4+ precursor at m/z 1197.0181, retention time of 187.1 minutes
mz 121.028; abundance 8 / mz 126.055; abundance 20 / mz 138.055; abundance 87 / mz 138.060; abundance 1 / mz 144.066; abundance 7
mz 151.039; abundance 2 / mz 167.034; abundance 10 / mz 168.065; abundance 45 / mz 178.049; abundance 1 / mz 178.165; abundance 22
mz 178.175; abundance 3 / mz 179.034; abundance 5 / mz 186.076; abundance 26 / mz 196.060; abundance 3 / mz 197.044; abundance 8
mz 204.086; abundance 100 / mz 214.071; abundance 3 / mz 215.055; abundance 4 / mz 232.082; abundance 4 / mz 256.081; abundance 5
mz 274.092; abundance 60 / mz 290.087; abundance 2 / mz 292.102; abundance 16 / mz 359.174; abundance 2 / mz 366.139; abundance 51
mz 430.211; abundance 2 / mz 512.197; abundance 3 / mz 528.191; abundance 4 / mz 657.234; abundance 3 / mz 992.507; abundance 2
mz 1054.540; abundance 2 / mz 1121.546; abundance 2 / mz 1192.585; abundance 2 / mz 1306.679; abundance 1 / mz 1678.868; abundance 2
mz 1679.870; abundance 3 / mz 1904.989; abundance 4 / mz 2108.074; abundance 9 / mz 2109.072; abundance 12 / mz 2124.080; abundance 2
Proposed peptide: unknown
Precursor neutral mass: 4784.043 Da

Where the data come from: Experimental condition: organism: Mus musculus; material: brain; treatment: untreated; extract: C18 desalting, MAX then HILIC glycopeptide enrichment. The digestion used trypsin. MS instrument: Orbitrap Fusion Lumos | fragmentation: HCD.